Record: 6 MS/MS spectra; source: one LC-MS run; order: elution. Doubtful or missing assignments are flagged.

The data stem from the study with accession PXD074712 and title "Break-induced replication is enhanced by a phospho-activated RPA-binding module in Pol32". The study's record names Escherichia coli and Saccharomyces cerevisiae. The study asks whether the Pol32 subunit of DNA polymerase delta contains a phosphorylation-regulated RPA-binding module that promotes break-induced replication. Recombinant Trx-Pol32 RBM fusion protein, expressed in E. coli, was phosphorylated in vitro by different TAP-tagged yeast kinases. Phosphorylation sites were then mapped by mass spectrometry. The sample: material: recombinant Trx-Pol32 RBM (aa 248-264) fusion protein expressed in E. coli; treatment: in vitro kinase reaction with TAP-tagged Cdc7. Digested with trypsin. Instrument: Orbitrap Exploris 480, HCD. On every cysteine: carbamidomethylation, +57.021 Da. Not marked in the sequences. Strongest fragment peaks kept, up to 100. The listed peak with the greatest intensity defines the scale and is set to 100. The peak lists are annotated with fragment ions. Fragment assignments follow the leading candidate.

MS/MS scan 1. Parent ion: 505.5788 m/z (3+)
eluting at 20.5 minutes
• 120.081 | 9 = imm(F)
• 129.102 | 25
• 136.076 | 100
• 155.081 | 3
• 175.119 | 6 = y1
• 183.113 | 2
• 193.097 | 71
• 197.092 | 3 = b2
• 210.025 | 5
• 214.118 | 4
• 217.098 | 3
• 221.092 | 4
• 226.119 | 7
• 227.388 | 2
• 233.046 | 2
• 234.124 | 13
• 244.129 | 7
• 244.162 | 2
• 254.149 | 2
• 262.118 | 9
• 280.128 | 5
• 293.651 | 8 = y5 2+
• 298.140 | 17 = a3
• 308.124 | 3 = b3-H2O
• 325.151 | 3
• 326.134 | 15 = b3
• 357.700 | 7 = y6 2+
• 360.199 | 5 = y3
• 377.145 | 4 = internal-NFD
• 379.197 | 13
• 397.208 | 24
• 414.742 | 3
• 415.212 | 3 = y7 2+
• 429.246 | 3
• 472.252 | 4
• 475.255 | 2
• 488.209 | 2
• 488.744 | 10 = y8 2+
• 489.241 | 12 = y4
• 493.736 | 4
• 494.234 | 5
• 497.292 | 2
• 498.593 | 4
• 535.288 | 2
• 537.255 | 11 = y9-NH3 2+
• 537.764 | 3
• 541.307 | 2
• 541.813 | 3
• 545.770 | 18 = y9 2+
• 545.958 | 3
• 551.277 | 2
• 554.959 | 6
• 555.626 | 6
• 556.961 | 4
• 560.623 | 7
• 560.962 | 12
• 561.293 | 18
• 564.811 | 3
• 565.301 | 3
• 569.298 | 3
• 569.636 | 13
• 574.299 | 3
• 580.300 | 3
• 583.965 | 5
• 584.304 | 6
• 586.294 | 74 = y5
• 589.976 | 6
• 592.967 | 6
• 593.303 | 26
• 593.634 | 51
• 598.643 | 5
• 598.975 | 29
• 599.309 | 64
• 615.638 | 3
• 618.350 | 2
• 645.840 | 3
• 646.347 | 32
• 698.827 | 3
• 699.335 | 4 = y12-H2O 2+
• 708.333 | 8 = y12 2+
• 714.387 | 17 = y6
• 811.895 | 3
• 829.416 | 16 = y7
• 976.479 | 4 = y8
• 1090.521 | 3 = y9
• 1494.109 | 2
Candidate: VN[Ammonia-loss]EVNFDKPENAR
Reliability: 0.55
Also possible: VNEVN[Ammonia-loss]FDKPENAR (prob. 0.05)
Observed mass: 1513.715 Da

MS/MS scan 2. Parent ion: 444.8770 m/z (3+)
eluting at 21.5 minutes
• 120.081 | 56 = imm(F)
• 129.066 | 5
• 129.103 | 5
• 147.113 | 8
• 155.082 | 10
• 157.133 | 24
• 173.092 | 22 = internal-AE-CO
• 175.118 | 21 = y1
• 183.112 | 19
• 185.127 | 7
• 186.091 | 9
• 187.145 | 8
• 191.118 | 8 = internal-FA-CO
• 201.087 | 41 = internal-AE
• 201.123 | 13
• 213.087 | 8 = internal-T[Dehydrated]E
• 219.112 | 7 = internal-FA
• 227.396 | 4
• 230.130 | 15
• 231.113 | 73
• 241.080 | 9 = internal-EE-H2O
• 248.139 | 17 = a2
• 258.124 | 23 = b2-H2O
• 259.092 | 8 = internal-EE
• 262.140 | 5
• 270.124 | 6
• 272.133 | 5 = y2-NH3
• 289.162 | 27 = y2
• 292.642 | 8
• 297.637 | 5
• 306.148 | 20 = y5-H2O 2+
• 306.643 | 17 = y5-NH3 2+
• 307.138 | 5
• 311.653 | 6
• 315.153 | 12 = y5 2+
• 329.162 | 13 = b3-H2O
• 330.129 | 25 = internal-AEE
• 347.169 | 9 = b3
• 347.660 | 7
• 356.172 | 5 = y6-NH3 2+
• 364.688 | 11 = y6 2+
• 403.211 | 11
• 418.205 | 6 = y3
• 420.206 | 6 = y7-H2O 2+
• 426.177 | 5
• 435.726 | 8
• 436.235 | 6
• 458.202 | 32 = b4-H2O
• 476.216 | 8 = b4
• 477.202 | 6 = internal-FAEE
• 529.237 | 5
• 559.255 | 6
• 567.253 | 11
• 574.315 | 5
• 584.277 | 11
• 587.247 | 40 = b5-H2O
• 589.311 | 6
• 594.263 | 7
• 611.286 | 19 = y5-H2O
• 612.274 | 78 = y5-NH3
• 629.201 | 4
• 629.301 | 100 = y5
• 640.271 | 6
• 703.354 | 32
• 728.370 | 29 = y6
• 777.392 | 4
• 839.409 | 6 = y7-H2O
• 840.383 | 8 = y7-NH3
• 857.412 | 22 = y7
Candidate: QFAEEVQT[Dehydrated]ENR
Reliability: 0.85
Monoisotopic mass: 1331.6106 Da | Mass error: -1.1 ppm | Taxon: Escherichia coli | Observed mass: 1331.609 Da

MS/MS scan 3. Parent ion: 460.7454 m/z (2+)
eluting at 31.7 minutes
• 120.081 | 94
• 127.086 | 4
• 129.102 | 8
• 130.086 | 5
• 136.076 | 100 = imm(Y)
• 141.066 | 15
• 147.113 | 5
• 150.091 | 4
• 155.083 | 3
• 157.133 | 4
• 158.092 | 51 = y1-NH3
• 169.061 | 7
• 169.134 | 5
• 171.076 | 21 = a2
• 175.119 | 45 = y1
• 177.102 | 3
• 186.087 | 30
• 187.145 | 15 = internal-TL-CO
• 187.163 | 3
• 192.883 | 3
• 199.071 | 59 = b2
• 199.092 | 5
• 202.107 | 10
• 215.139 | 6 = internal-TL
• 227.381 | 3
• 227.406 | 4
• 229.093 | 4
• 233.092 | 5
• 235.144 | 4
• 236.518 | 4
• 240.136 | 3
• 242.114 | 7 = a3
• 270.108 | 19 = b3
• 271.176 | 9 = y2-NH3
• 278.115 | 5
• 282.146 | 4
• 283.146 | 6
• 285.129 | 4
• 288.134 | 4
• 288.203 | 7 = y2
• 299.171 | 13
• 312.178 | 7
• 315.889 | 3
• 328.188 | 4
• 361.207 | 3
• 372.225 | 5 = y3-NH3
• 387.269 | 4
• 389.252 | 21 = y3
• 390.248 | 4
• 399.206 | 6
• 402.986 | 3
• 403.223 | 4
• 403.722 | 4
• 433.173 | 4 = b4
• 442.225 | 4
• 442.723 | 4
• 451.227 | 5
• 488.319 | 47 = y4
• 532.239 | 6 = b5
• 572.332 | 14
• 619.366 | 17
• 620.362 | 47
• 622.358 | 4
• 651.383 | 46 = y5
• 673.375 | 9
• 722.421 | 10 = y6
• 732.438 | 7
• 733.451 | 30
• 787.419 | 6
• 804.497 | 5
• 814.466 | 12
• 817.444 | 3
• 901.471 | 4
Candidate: [Delta:H(2)C(2)]-DGAYVTLR
Reliability: 0.85
Monoisotopic mass: 919.4763 Da | Mass error: -0.1 ppm | Taxon: Escherichia coli | Observed mass: 919.476 Da

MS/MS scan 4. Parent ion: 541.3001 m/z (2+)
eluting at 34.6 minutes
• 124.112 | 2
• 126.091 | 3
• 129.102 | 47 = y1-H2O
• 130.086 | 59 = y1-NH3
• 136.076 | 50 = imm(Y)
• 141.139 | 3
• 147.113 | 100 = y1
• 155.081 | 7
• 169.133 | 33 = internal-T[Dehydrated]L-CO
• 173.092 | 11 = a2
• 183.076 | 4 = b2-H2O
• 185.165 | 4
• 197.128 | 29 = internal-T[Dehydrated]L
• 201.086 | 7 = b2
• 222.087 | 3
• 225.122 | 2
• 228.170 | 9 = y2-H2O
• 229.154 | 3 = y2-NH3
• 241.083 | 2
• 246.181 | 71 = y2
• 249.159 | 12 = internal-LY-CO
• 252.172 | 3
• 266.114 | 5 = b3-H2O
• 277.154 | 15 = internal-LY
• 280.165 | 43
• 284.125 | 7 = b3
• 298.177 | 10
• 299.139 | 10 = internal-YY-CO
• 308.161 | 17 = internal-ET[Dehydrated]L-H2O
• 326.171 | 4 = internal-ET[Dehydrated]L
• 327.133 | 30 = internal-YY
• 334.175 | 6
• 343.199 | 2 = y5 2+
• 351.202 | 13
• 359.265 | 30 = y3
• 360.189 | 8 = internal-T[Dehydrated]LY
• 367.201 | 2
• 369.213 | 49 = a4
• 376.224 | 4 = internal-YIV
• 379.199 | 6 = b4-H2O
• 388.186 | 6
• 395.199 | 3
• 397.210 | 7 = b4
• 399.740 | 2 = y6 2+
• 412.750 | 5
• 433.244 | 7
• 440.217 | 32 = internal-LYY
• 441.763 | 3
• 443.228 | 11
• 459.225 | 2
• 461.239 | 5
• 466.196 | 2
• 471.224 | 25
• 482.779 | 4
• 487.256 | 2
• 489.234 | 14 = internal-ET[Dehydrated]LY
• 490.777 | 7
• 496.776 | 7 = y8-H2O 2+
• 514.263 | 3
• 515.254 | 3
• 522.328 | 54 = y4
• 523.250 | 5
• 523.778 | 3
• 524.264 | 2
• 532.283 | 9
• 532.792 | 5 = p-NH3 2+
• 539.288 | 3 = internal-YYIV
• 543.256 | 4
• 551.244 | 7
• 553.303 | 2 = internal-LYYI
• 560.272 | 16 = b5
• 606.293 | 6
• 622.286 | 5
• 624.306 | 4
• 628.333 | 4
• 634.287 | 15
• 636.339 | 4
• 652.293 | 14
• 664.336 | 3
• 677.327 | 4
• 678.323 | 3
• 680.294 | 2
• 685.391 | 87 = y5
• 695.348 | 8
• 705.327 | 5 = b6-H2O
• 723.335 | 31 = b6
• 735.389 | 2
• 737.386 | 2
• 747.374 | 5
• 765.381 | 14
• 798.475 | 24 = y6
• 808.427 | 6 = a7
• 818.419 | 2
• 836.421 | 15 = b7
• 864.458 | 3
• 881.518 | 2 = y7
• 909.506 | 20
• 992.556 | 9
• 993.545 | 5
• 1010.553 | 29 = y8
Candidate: AET[Dehydrated]LYYIVK
Reliability: 0.85
Also possible: AE[Dehydrated]TLYYIVK (prob. 0.05)
Monoisotopic mass: 1080.5855 Da | Mass error: +0.1 ppm | Taxon: Escherichia coli | Observed mass: 1080.586 Da

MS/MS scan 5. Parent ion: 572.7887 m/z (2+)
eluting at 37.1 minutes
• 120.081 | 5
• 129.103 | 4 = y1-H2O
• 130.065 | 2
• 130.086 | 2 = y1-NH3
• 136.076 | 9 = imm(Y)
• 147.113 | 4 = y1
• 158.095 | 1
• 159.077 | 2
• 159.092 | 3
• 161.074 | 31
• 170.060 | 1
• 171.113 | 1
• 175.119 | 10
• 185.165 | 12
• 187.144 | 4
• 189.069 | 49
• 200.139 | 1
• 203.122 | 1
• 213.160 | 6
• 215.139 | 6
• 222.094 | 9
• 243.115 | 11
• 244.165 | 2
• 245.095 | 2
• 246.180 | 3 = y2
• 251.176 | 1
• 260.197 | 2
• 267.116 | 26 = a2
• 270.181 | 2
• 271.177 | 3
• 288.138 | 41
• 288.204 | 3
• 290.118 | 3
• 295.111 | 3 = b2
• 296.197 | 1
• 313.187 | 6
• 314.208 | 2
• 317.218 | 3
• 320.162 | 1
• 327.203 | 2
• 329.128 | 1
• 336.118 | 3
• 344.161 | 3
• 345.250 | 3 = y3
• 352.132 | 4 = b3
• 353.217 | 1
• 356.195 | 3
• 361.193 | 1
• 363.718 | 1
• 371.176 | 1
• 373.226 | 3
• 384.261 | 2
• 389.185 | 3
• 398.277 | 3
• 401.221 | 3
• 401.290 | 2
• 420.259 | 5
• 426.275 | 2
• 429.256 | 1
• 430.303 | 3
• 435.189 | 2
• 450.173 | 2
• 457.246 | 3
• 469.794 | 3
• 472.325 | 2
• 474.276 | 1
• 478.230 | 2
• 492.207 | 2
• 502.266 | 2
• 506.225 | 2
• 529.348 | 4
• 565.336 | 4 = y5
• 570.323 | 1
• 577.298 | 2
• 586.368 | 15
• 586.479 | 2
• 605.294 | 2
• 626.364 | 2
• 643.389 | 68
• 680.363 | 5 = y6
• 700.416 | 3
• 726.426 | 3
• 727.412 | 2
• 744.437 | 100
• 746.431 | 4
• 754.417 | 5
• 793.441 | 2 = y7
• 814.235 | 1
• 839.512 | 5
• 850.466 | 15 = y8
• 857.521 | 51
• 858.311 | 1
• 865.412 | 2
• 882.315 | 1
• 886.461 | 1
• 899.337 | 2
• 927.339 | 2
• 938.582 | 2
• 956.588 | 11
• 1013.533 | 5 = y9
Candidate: MYGIDGYVVK
Reliability: 0.90
Monoisotopic mass: 1143.5634 Da | Mass error: -0.5 ppm | Taxon: Escherichia coli | Observed mass: 1143.563 Da

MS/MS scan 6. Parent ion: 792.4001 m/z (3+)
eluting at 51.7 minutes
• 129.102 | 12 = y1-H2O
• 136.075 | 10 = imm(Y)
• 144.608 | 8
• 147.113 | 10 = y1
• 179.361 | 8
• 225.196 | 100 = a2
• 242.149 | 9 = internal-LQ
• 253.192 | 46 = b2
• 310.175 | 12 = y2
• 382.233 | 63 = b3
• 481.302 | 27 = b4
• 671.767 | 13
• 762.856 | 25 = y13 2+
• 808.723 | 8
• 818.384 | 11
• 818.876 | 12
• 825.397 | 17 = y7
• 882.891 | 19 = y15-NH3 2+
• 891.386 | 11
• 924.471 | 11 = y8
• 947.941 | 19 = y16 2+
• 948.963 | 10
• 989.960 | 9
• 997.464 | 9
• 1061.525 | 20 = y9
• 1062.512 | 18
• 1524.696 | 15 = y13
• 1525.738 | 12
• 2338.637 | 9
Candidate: [Delta:H(2)C(2)]-ILEVLQEPDNHHVSAEDLYK
Reliability: 0.40
Observed mass: 2374.178 Da